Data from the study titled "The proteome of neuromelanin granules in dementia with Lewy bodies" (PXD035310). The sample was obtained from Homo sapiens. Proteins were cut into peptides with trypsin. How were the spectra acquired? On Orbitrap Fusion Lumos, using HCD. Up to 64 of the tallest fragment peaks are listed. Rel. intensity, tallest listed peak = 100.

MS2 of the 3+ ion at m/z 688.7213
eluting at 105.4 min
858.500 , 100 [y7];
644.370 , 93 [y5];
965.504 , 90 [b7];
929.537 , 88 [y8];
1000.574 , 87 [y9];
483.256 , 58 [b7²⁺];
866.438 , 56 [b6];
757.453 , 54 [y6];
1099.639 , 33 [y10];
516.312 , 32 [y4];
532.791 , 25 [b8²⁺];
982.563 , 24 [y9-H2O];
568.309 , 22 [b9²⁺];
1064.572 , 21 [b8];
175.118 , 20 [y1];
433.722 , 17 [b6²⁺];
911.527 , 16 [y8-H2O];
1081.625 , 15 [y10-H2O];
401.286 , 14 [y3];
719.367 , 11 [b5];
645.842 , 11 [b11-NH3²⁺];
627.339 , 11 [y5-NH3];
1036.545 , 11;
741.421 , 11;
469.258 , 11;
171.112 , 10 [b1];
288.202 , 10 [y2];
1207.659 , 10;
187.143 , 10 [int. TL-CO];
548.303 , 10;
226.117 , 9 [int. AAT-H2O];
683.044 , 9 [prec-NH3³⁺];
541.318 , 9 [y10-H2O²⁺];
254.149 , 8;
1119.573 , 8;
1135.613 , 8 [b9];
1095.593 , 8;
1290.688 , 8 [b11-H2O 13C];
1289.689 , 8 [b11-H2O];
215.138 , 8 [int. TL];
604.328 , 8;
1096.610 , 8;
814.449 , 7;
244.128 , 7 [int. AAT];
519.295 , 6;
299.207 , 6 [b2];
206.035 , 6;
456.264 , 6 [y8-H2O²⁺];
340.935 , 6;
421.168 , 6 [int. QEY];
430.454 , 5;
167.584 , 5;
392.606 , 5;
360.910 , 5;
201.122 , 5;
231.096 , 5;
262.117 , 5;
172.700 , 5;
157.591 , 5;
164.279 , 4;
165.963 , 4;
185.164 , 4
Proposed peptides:
* (cam)-LKQEYFVVAATLQDIIR: 0.65
* LK(cam)QEYFVVAATLQDIIR: 0.15
The site of the modification is ambiguous.